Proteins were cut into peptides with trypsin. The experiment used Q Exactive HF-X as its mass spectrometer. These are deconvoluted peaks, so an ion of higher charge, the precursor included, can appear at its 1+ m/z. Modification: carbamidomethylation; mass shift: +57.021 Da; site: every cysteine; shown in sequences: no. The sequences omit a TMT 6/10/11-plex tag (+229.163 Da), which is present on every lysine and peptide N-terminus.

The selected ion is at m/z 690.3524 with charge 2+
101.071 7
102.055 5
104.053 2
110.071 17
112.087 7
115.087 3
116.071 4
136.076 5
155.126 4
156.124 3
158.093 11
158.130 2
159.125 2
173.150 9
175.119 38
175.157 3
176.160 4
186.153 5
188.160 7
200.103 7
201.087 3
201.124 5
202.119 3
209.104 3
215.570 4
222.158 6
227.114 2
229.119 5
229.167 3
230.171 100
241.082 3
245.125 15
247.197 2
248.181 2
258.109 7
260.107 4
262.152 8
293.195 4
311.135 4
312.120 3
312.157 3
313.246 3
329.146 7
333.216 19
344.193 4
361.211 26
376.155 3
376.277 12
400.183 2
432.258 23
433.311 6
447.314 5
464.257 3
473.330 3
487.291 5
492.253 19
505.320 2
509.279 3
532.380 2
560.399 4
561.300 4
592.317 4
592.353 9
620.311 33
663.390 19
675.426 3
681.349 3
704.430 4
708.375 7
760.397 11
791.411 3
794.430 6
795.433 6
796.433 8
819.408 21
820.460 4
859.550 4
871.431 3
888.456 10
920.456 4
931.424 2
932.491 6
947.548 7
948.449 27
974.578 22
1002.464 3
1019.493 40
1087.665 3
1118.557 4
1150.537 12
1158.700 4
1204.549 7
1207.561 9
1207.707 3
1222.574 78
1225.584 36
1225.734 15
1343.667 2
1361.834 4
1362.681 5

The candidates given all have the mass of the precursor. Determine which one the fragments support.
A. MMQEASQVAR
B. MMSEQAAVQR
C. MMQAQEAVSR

Option C, MMQAQEAVSR. Looking at matched b and y ions, we get 7 for A, 5 for B and 13 for C.

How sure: high
Identified fragments: 230.17: whole tag, 1019.49: b7, 175.12: y1, 620.31: b3, 948.45: b6, 361.21: b1, 432.26: y4, 819.41: b5, 333.22: a1, 492.25: b2, 245.13: y2-17, 760.40: y7, 158.09: y1-17, 888.46: y8, 262.15: y2, 101.07: Imm-Q, 112.09: Imm-R-17, 329.15: internal AQE, 102.06: Imm-E, 561.30: y5, 592.32: a3, 920.46: a6, 1118.56: b8, 344.19: y3-17, 311.14: internal AQE-18, 681.35: p-18^2+, 791.41: a5, 464.26: a2, 871.43: y8-17, 1002.46: b7-17, 400.18: internal AQEA, 104.05: Imm-M, 931.42: b6-17